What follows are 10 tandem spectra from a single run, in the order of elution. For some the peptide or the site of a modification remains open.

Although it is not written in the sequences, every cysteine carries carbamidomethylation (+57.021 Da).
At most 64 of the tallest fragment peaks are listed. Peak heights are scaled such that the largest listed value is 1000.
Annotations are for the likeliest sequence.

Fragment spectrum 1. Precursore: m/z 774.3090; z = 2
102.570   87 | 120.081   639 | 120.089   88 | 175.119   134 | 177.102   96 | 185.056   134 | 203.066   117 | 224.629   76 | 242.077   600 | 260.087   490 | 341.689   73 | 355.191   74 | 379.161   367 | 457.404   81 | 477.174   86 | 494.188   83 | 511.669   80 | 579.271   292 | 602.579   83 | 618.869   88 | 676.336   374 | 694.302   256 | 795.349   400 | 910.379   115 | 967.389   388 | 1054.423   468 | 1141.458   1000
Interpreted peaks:
- y1 +R, 175.119
- y5, 579.271
- y6 +D, 694.302
- y7 +T, 795.349
- y8 +N[+0.9840], 910.379
- y9 +G, 967.389
- y10 +S, 1054.423
- y11 +S, 1141.458
- b2 +DS, 203.066
- b3 +G, 260.087
- b5 +FS, 494.188
- b2-H2O, 185.056
- b3-H2O, 242.077
- int. SGFS, 379.161
- immonium F, 120.081
Proposed peptides:
#1 DSGFSSGN[+0.9840]TDTSSER	0.99
Matched intensity: 81%

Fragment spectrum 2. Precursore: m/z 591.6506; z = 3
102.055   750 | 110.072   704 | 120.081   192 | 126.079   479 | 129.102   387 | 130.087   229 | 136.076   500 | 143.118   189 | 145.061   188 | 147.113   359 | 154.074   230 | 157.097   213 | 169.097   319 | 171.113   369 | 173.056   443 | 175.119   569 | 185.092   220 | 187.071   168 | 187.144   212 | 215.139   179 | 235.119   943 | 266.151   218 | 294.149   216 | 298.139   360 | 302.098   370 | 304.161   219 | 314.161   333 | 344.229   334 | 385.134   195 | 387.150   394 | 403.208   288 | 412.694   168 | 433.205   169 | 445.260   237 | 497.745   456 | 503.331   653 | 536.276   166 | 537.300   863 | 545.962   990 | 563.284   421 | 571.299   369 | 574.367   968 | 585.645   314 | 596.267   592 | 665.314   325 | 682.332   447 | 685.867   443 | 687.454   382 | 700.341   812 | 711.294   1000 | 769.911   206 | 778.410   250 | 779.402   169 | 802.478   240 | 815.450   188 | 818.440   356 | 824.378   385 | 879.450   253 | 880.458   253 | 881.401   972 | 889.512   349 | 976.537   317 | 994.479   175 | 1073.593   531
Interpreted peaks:
- y1 +R, 175.119
- y4 +SKL, 503.331
- y5 +A, 574.367
- y6 +L, 687.454
- y6^2, 344.229
- y7 +D, 802.478
- y8 +S, 889.512
- y8^2, 445.260
- y9 +S, 976.537
- y10 +P, 1073.593
- y10^2, 537.300
- y13^2 +PAE, 685.867
- y15^2 +PA, 769.911
- y16^2 +P, 818.440
- y16^3, 545.962
- b2 +HP, 235.119
- b4 +PA, 403.208
- b6 +PA, 571.299
- b7 +E, 700.341
- b3-H2O, 314.161
- b7-H2O, 682.332
- p-H2O^3, 585.645
- int. PS-CO, 157.097
- int. PA, 169.097
- int. PS, 185.092
- int. PPA, 266.151
- int. PAE, 298.139
- int. PSSD, 387.150
- int. PPAPAE, 563.284
- immonium E, 102.055
- immonium H, 110.072
Proposed peptides:
#1 HPPAPAEPSSDLASKLR	0.99
Matched intensity: 58%

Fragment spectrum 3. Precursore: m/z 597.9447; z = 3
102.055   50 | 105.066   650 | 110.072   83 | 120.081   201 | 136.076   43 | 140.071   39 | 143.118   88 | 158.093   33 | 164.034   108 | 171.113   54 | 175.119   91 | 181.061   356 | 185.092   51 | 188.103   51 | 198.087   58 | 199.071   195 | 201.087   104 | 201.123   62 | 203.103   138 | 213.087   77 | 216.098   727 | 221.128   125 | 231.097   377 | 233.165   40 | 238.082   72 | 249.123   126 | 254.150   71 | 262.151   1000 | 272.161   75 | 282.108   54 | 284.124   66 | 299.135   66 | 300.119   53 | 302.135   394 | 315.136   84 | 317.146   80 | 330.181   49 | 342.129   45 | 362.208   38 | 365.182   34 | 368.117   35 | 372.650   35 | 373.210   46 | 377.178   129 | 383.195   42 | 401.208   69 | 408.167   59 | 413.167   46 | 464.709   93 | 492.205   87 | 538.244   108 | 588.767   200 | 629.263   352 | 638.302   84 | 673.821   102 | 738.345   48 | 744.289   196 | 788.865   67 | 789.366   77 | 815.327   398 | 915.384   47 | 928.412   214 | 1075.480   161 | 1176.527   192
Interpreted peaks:
- y1 +R, 175.119
- y2 +S, 262.151
- y3 +D, 377.178
- y4 +D, 492.205
- y5 +H, 629.263
- y5^2, 315.136
- y6 +N[+0.9840], 744.289
- y6^2, 372.650
- y7 +A, 815.327
- y7^2, 408.167
- y8 +L, 928.412
- y8^2, 464.709
- y9 +F, 1075.480
- y9^2, 538.244
- y10 +T, 1176.527
- y10^2, 588.767
- y11^2 +V, 638.302
- y12^2 +A, 673.821
- y13^2 +E, 738.345
- y14^2 +T, 788.865
- b2 +SQ, 216.098
- b3 +T, 317.146
- y1-NH3, 158.093
- b2-H2O, 198.087
- b2-NH3, 199.071
- b3-H2O, 299.135
- b3-NH3, 300.119
- a2, 188.103
- int. AV-CO, 143.118
- int. AV, 171.113
- int. EA, 201.087
- int. VT, 201.123
- int. TE-CO, 203.103
- int. TE-H2O, 213.087
- int. TF-CO, 221.128
- int. TE, 231.097
- int. TF, 249.123
- int. AVT-H2O, 254.150
- int. AVT, 272.161
- int. TEA-H2O, 284.124
- int. TEA, 302.135
- int. TFL, 362.208
- immonium E, 102.055
- immonium H, 110.072
- immonium F, 120.081
- y14^2 isotope, 789.366
Proposed peptides:
#1 SQTEAVTFLAN[+0.9840]HDDSR	0.99
Matched intensity: 80%

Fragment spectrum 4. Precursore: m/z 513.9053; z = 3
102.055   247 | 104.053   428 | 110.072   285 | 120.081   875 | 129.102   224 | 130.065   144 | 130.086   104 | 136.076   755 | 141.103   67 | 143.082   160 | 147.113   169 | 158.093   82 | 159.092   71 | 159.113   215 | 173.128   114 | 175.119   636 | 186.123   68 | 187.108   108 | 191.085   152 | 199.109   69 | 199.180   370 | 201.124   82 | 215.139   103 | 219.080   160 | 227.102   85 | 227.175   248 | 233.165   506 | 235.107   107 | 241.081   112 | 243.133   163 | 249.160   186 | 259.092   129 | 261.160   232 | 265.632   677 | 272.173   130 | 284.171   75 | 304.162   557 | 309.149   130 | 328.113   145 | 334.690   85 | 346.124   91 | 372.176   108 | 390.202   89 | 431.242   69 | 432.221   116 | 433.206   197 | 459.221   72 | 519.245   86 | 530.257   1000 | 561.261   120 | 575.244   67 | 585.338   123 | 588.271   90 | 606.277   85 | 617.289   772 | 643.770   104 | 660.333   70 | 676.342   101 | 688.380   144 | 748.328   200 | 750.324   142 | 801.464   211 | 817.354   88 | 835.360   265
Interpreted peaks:
- y1 +R, 175.119
- y2 +E, 304.162
- y3 +E, 433.206
- y4 +P, 530.257
- y4^2, 265.632
- y5 +S, 617.289
- y5^2, 309.149
- y6 +M, 748.328
- y7 +S, 835.360
- b2 +FL, 261.160
- b3 +E, 390.202
- b4 +E, 519.245
- b5 +S, 606.277
- y1-NH3, 158.093
- y7-H2O, 817.354
- b5-H2O, 588.271
- a2, 233.165
- int. SV-CO, 159.113
- int. SV, 187.108
- int. SM-CO, 191.085
- int. PE-CO, 199.109
- int. LE-CO, 215.139
- int. SM, 219.080
- int. PE, 227.102
- int. EE-H2O, 241.081
- int. LE, 243.133
- int. EE, 259.092
- int. EES-H2O, 328.113
- int. EES, 346.124
- int. LEE, 372.176
- immonium E, 102.055
- immonium M, 104.053
- immonium F, 120.081
Proposed peptides:
#1 FLEESVSMSPEER	0.99
Matched intensity: 65%

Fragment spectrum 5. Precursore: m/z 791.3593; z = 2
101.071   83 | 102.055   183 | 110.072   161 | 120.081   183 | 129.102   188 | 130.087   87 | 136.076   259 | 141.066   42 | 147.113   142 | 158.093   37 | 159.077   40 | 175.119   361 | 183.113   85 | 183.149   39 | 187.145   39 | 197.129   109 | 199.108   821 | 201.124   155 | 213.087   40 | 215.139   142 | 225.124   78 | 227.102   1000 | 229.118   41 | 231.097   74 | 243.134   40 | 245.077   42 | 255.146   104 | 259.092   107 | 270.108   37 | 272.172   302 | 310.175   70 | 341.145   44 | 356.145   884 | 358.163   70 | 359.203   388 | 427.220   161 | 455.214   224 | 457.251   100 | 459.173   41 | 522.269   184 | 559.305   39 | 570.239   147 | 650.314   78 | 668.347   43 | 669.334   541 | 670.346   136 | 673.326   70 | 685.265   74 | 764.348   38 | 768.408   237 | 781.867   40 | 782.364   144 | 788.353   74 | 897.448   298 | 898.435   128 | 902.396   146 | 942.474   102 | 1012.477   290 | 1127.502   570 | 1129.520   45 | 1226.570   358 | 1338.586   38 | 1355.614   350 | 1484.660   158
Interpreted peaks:
- y1 +R, 175.119
- y2 +P, 272.172
- y3 +S, 359.203
- y4 +Y, 522.269
- y5 +F, 669.334
- y6 +V, 768.408
- y7 +E, 897.448
- y8 +D, 1012.477
- y9 +D, 1127.502
- y10 +V, 1226.570
- y11 +E, 1355.614
- y12 +E, 1484.660
- b2 +PE, 227.102
- b3 +E, 356.145
- b4 +V, 455.214
- b5 +D, 570.239
- b6 +D, 685.265
- y1-NH3, 158.093
- y2-NH3, 255.146
- y11-NH3, 1338.586
- a2, 199.108
- a4, 427.220
- int. EV-CO, 201.124
- int. EV, 229.118
- int. EE-CO, 231.097
- int. DE, 245.077
- int. EE, 259.092
- int. EEV, 358.163
- int. EVDD, 459.173
- immonium E, 102.055
- immonium F, 120.081
- immonium Y, 136.076
Proposed peptides:
#1 PEEVDDEVFYSPR	0.99
Matched intensity: 77%

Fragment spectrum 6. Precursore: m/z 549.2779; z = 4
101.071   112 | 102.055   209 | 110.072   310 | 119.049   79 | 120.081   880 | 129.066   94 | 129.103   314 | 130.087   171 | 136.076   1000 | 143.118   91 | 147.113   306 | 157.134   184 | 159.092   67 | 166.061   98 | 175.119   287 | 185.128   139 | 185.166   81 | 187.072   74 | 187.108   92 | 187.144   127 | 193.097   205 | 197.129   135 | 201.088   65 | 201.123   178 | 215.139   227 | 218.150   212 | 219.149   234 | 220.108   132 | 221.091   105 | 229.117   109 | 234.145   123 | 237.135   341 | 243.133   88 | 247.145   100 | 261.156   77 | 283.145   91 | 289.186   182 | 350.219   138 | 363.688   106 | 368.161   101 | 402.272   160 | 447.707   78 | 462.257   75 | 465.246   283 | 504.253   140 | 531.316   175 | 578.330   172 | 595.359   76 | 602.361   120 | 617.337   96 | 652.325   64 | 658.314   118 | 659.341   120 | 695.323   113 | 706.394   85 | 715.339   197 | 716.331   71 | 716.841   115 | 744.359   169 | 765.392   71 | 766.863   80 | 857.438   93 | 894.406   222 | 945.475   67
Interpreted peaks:
- y1 +K, 147.113
- y2 +A, 218.150
- y3 +A, 289.186
- y4 +I, 402.272
- y5 +E, 531.316
- y13^2, 695.323
- b2 +VH, 237.135
- b3 +L, 350.219
- b4 +D, 465.246
- b5 +I, 578.330
- b6 +Q, 706.394
- b13^2, 715.339
- y1-H2O, 129.103
- y1-NH3, 130.087
- y2-NH3, 201.123
- immonium Q, 101.071
- immonium E, 102.055
- immonium H, 110.072
- immonium Y, 136.076
Proposed peptides:
#1 VHLDIQVGEHAN[+0.9840]DYAEIAAK	0.80
#2 VHLDIQVGEHANDYAEIAAK selected as M+1	0.15

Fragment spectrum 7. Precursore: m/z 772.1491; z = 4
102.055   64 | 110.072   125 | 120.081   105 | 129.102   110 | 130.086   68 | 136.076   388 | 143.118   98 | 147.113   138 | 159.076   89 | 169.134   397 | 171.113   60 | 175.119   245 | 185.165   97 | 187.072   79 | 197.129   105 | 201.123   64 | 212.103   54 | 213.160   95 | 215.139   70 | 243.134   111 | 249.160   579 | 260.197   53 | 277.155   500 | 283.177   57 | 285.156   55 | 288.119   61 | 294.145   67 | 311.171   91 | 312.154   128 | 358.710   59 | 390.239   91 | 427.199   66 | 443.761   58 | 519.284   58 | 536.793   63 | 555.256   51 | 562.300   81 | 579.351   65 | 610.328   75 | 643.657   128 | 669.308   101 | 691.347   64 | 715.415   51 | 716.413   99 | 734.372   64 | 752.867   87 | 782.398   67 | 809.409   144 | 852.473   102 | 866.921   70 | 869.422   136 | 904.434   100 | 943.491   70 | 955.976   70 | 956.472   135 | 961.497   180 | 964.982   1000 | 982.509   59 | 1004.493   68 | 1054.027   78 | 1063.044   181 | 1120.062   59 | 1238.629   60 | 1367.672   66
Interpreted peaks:
- y1 +R, 175.119
- y5, 669.308
- y6 +L, 782.398
- y7 +S, 869.422
- y8 +L, 982.509
- y10 +QQ, 1238.629
- y11 +E, 1367.672
- y12^2 +H, 752.867
- y13^2 +L, 809.409
- y14^2 +D, 866.921
- y16^2 +PV, 964.982
- y16^3, 643.657
- y18^2 +PV, 1063.044
- y19^2 +N, 1120.062
- b2 +LY, 277.155
- b3 +L, 390.239
- b4 +E, 519.284
- b7 +GTG, 734.372
- b9 +IN, 961.497
- y16-H2O^2, 955.976
- y16-NH3^2, 956.472
- b9-H2O, 943.491
- a2, 249.160
- int. GI-CO, 143.118
- int. GT, 159.076
- int. PV-CO, 169.134
- int. GI, 171.113
- int. EG, 187.072
- int. PV, 197.129
- int. LS, 201.123
- int. NP, 212.103
- int. LE-CO, 215.139
- int. LE, 243.134
- int. GIN, 285.156
- int. EGT, 288.119
- int. NPV, 311.171
- int. PVD, 312.154
- int. PVDLH, 562.300
- immonium E, 102.055
- immonium H, 110.072
- immonium Y, 136.076
Proposed peptides:
#1 LYLEGTGINPVPVDLHEQQLSLNQHN[+0.9840]R	0.85
#2 LYLEGTGINPVPVDLHEQQLSLNQ[+0.9840]HNR	0.05
The peaks do not settle the modification site.
Matched intensity: 78%

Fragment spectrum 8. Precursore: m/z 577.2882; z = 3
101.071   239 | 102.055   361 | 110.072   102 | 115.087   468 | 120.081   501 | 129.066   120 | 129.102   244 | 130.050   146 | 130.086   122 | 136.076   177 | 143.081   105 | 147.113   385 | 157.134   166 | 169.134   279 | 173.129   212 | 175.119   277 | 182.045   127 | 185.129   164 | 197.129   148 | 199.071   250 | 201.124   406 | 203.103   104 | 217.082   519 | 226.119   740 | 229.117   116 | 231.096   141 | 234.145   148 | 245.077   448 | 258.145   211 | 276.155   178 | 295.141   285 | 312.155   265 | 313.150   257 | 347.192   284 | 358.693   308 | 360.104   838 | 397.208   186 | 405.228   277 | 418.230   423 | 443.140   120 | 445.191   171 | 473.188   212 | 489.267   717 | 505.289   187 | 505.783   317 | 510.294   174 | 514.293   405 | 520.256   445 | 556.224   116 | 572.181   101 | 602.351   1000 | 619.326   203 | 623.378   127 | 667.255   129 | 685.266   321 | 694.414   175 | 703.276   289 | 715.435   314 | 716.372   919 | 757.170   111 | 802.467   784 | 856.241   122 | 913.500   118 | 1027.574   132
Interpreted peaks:
- y1 +K, 147.113
- y2 +E, 276.155
- y3 +A, 347.192
- y4 +A, 418.230
- y5 +A, 489.267
- y6 +L, 602.351
- y7 +I, 715.435
- y8 +S, 802.467
- y10 +PQ, 1027.574
- y10^2, 514.293
- b2 +N[+0.9840]E, 245.077
- b3 +D, 360.104
- b4 +I, 473.188
- b6 +TE, 703.276
- y1-H2O, 129.102
- y1-NH3, 130.086
- y2-H2O, 258.145
- y9-NH3, 913.500
- y10-H2O^2, 505.289
- y10-NH3^2, 505.783
- b5-H2O, 556.224
- b6-H2O, 685.266
- a2, 217.082
- a4, 445.191
- int. AA-CO, 115.087
- int. AA, 143.081
- int. LA-CO, 157.134
- int. SI-CO, 173.129
- int. LA, 185.129
- int. SI, 201.124
- int. TE-CO, 203.103
- int. PQ, 226.119
- int. DI, 229.117
- int. TE, 231.096
- int. PQS-H2O, 295.141
- int. PQS, 313.150
- immonium Q, 101.071
- immonium E, 102.055
Proposed peptides:
#1 N[+0.9840]EDITEPQSILAAAEK	0.99
Matched intensity: 68%

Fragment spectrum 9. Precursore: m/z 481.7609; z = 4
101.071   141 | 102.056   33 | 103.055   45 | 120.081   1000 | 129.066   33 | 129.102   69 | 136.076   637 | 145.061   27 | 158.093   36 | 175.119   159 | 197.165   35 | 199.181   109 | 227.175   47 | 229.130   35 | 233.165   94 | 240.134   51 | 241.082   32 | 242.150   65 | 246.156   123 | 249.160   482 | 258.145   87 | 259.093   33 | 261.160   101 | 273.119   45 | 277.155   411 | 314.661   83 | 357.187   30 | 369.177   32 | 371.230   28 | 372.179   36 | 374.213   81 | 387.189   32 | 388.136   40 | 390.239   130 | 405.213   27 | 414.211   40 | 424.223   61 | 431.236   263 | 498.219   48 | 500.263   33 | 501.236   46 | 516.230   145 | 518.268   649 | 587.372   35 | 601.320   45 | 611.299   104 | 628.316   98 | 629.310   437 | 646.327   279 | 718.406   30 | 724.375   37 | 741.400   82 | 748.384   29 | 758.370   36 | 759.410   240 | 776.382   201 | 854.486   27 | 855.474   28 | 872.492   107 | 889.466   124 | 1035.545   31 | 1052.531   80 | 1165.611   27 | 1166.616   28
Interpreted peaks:
- y1 +R, 175.119
- y2 +A, 246.156
- y3 +Q, 374.213
- y4 +G, 431.236
- y5 +S, 518.268
- y6 +Q, 646.327
- y7 +L, 759.410
- y8 +L, 872.492
- b2 +KE, 258.145
- b3 +E, 387.189
- b4 +E, 516.230
- b5 +L, 629.310
- b6 +F, 776.382
- b7 +L, 889.466
- b8 +Y, 1052.531
- b9 +L, 1165.611
- y1-NH3, 158.093
- y2-NH3, 229.130
- y3-NH3, 357.187
- y4-NH3, 414.211
- y5-H2O, 500.263
- y6-H2O, 628.316
- y6-H2O^2, 314.661
- y7-H2O, 741.400
- y8-H2O, 854.486
- y8-NH3, 855.474
- b2-H2O, 240.134
- b3-H2O, 369.177
- b4-H2O, 498.219
- b5-H2O, 611.299
- b6-H2O, 758.370
- a5, 601.320
- a6, 748.384
- int. SG, 145.061
- int. LL-CO, 199.181
- int. LL, 227.175
- int. LF-CO, 233.165
- int. EE-H2O, 241.082
- int. LQ, 242.150
- int. LY-CO, 249.160
- int. EE, 259.093
- int. LF, 261.160
- int. QSG, 273.119
- int. LY, 277.155
- int. EEL, 372.179
- int. EEE, 388.136
- int. LYL, 390.239
- int. FLY, 424.223
- immonium Q, 101.071
- immonium E, 102.056
- immonium F, 120.081
- immonium Y, 136.076
- b9 isotope, 1166.616
Proposed peptides:
#1 KEEELFLYLLQSGQAR	0.99
Matched intensity: 95%

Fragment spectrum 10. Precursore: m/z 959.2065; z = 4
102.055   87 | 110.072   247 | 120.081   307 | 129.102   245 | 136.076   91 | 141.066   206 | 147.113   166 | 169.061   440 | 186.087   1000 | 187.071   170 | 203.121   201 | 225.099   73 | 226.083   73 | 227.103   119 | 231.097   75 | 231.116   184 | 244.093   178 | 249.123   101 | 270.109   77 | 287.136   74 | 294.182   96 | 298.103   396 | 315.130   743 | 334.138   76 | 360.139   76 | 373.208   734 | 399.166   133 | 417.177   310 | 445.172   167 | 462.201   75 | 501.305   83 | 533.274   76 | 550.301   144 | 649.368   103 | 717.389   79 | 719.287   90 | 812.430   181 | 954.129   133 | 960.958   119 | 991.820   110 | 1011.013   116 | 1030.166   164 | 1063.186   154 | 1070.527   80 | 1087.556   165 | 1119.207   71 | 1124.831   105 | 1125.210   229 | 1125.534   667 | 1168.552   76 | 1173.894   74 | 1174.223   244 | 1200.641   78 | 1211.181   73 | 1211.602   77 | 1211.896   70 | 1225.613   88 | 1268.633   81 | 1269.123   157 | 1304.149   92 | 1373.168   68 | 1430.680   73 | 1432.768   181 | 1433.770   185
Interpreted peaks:
- y1 +K, 147.113
- y3 +PE, 373.208
- y4 +K, 501.305
- y12, 1432.768
- y23^2, 1268.633
- y24^2 +A, 1304.149
- y32^3, 1173.894
- b2 +AN, 186.087
- b3 +E, 315.130
- b4 +F, 462.201
- y1-H2O, 129.102
- b2-NH3, 169.061
- b3-NH3, 298.103
- b4-NH3, 445.172
- a3, 287.136
- int. GE, 187.071
- int. NE-H2O, 226.083
- int. PE, 227.103
- int. NE, 244.093
- int. EFG, 334.138
- immonium E, 102.055
- immonium H, 110.072
- immonium F, 120.081
- immonium Y, 136.076
- y32^3 isotope, 1174.223
- y12 isotope, 1433.770
Proposed peptides:
#1 ANEFGEVDLN[+0.9840]HASSLGGDYMGVHPMGLFWSLKPEK	0.75
#2 ANEFGEVDLNHASSLGGDYMGVHPMGLFWSLKPEK selected as M+1	0.10
Either deamidation, or the instrument picked a heavier isotope.
Apparently also in the isolation window: MVTEEEIQFYVQQFK, 2+, precursor 959.97. Ions: b2 231.116, y2 294.182, y4 550.301, y5 649.368, b6 719.287, y6 812.430, y8 1087.556, y9 1200.641

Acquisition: The sample material stems from Homo sapiens. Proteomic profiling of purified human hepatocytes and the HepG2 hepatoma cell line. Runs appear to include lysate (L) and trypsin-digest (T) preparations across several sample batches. Recorded for this sample: method: Q Exactive, LC-MS/MS. Peptides were produced with trypsin as the protease. Fragmentation type: HCD.